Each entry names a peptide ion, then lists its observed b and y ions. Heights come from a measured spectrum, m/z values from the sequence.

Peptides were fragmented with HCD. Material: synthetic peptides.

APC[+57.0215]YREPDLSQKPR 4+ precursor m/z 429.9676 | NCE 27
169.097	6	b2
175.119	5	y1
200.637	1	y3(2+)
264.666	1	y4(2+)
272.172	20	y2
308.182	8	y5(2+)
314.179	1	y8(3+)
329.128	1	b3
364.724	25	y6(2+)
400.267	10	y3
409.226	1	y10(3+)
463.581	8	y11(3+)
470.764	6	y8(2+)
495.211	3	b8(2+)
516.924	48	y12(3+)
528.325	12	y4
535.285	1	y9(2+)
549.275	100	y13(3+)
551.753	1	b9(2+)
595.269	2	b10(2+)
615.357	10	y5
648.292	1	b5
694.868	8	y11(2+)
728.441	2	y6
774.883	12	y12(2+)
940.521	1	y8

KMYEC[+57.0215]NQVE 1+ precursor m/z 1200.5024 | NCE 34
148.060	8	y1
260.143	12	b2
375.187	11	y3
423.206	37	b3
489.230	17	y4
552.249	55	b4
649.261	13	y5
712.279	83	b5
778.304	7	y6
826.322	91	b6
941.367	6	y7
954.381	100	b7
1053.449	73	b8

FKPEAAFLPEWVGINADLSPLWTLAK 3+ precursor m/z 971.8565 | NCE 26
147.113	11	y1
218.150	16	y2
276.171	24	b2
331.234	15	y3
414.753	7	y7(2+)
432.282	44	y4
452.750	6	b8(2+)
618.361	16	y5
644.340	20	b6
658.837	7	b11(2+)
664.864	3	y12(2+)
708.372	7	b12(2+)
791.409	10	b7
793.424	10	b14(2+)
828.498	100	y7
885.964	17	b16(2+)
904.493	55	b8
915.530	86	y8
943.478	11	b17(2+)
1005.538	7	y18(2+)
1028.614	43	y9
1143.641	69	y10
1214.678	32	y11
1328.721	26	y12

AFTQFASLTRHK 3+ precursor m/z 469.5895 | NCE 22
147.113	1	y1
219.113	13	b2
284.172	1	y2
320.160	2	b3
371.222	1	y6(2+)
406.741	2	y7(2+)
448.219	1	b4
480.275	10	y8(2+)
541.320	1	y4
544.304	11	y9(2+)
594.828	100	y10(2+)
630.828	2	b11(2+)
654.405	1	y5
668.362	10	y11(2+)
741.437	1	y6
812.474	1	y7
959.542	1	y8

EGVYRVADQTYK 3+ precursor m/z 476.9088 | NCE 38
147.113	100	y1
187.071	18	b2
286.140	2	b3
310.176	90	y2
411.224	46	y3
490.762	36	y8(2+)
539.282	29	y4
572.293	86	y9(2+)
605.304	85	b5
621.828	9	y10(2+)
650.338	9	y11(2+)
654.309	50	y5
704.373	15	b6
725.346	31	y6
824.415	12	y7
890.437	6	b8

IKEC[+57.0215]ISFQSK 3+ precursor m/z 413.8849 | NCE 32
147.113	17	y1
234.145	59	y2
242.186	12	b2
255.140	4	y4(2+)
266.133	3	b4(2+)
298.656	2	y5(2+)
362.203	27	y3
366.191	2	b6(2+)
371.229	8	b3
509.272	52	y4
531.260	25	b4
563.782	30	y9(2+)
596.304	100	y5
644.344	2	b5
709.388	9	y6
731.376	2	b6
869.419	11	y7
998.461	10	y8

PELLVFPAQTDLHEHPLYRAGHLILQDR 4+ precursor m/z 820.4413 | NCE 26
175.119	14	y1
227.103	51	b2
340.187	58	b3
453.271	36	b4
552.339	24	b5
589.841	1	y10(2+)
644.373	1	y5
652.350	3	y16(3+)
690.045	6	y17(3+)
699.408	12	b6
776.441	12	y13(2+)
804.756	3	y20(3+)
828.435	6	y21(3+)
841.436	2	b22(3+)
844.971	12	y14(2+)
860.786	100	y22(3+)
864.441	2	b15(2+)
909.809	68	y23(3+)
942.831	24	y24(3+)
978.022	5	y16(2+)
980.526	11	y25(3+)
1018.221	8	y26(3+)
1034.564	3	y17(2+)
1035.549	3	b27(3+)
1092.077	3	y18(2+)
1142.601	4	y19(2+)
1206.630	2	y20(2+)
1242.149	3	y21(2+)
1290.675	11	y22(2+)
1364.209	2	y23(2+)

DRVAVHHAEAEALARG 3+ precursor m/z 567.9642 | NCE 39
232.140	3	y2
303.178	5	y3
339.688	4	b6(2+)
371.204	2	b3
408.217	21	b7(2+)
408.714	9	y8(2+)
416.262	4	y4
442.241	8	b4
443.736	10	b8(2+)
487.299	22	y5
508.257	14	b9(2+)
512.762	23	y10(2+)
541.309	29	b5
543.776	5	b10(2+)
608.297	8	b11(2+)
616.341	12	y6
643.815	5	b12(2+)
678.368	100	b6
687.378	30	y7
815.427	2	b7
816.421	41	y8
887.458	56	y9
1024.517	6	y10

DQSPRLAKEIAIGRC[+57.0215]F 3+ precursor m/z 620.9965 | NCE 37
166.086	10	y1
244.093	39	b2
326.117	12	y2
326.665	3	y5(2+)
331.125	6	b3
362.184	1	y6(2+)
482.218	2	y3
513.272	31	b9(2+)
539.240	50	y4
547.295	4	y9(2+)
569.814	6	b10(2+)
582.813	2	y10(2+)
584.279	5	b5
605.333	2	b11(2+)
652.324	56	y5
690.386	2	b13(2+)
697.363	4	b6
717.406	1	y12(2+)
723.361	100	y6
765.932	16	y13(2+)
768.400	17	b7
809.448	31	y14(2+)
836.445	33	y7
896.495	15	b8
965.487	14	y8
1025.537	13	b9
1093.582	2	y9
1164.619	1	y10

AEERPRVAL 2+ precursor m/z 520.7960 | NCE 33
132.102	21	y1
201.087	16	b2
203.139	12	y2
356.235	23	y6(2+)
370.196	10	b6(2+)
420.756	100	y7(2+)
555.361	29	y5

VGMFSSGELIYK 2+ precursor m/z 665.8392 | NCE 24
147.113	10	y1
157.097	6	b2
288.138	38	b3
310.176	21	y2
423.260	5	y3
435.206	9	b4
522.274	5	y9(2+)
536.344	4	y4
587.794	17	y10(2+)
722.408	18	y6
795.334	5	b8
809.440	38	y7
896.472	100	y8
908.418	5	b9
1021.502	8	b10
1043.541	71	y9
1174.581	5	y10
1184.566	5	b11
1231.603	30	y11

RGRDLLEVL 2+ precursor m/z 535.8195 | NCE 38
132.102	12	y1
214.130	1	b2
231.170	10	y2
243.133	64	b4(2+)
299.675	9	b5(2+)
356.217	19	b6(2+)
360.213	1	y3
370.231	3	b3
420.738	100	b7(2+)
470.272	12	b8(2+)
485.258	6	b4
586.381	1	y5
598.342	1	b5
711.426	2	b6
840.469	5	b7
857.509	1	y7
914.531	4	y8
939.537	1	b8